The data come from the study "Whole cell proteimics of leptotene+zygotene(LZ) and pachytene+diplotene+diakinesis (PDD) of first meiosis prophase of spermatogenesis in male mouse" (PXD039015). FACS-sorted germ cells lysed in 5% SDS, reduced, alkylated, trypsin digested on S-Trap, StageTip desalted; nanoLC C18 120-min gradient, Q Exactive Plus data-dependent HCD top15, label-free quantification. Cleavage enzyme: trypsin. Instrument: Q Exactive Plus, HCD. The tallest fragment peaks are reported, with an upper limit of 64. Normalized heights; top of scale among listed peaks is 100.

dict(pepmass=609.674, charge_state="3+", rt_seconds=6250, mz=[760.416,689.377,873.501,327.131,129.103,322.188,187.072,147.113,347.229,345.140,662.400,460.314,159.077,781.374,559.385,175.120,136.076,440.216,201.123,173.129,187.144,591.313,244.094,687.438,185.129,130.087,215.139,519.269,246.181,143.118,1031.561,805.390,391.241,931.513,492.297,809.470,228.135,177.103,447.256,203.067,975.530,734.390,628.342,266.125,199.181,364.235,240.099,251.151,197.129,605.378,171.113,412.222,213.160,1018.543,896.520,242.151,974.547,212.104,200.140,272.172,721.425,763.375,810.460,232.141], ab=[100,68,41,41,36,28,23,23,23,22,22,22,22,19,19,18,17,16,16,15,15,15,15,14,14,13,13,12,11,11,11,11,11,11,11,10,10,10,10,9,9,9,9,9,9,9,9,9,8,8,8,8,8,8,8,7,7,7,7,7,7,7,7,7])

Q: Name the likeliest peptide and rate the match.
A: LLHQLGFSDEQVLTVK [99%]

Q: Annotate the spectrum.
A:
- y1-H2O, 129.10
- y1-NH3, 130.09
- y1, 147.11
- a2, 199.18
- y2, 246.18
- y3, 347.23
- b3, 364.24
- y4, 460.31
- b4, 492.30
- y5, 559.39
- b5, 605.38
- b6, 662.40
- y6, 687.44
- b7, 809.47
- y8, 931.51
- y9, 1018.54

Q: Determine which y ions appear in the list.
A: y1, y2, y3, y4, y5, y6, y8 and y9.

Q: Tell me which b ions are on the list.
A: b3, b4, b5, b6 and b7.

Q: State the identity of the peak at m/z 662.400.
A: m/z 662.400, ion b6, the first 6 residues (LLHQLG), charge 1+.

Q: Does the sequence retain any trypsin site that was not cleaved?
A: None present.